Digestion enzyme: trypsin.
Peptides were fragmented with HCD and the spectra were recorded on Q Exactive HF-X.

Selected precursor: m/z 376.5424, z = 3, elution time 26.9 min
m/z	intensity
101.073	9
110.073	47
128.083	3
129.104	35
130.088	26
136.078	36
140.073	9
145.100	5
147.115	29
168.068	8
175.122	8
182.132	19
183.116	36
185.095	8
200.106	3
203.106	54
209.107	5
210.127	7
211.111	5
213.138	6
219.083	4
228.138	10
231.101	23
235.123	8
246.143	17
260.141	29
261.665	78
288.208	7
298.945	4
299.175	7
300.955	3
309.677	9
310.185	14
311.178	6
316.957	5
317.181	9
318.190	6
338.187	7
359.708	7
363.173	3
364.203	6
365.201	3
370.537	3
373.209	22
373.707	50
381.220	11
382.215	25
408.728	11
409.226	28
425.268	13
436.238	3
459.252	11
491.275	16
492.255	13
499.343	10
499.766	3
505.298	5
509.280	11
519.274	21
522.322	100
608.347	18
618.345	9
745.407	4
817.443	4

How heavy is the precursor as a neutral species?
With 1.00728 as the proton mass, (m/z − 1.00728) × 3 = 1126.605 Da.

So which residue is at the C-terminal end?
Lysine, written K.

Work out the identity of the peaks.
- 147.115: y1
- 381.220: y3
- 509.280: y4
- 608.347: y5
- 745.407: y6
- 373.209: y6(2+)
- 408.728: y7(2+)
- 459.252: y8(2+)
- 211.111: b2
- 129.104: y1-18
- 130.088: y1-17
- 492.255: y4-17
- 183.116: a2
- 370.537: precursor-18(3+)
- 299.175: internal-VQA
- 363.173: internal-QAY
- 365.201: internal-HVQ
- 409.226: internal-VTAH
- 436.238: internal-AHVQ
- 101.073: immonium Q
- 110.073: immonium H
- 136.078: immonium Y

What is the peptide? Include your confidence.
[-17.0265]-QVTAHVQAYK, probability 0.90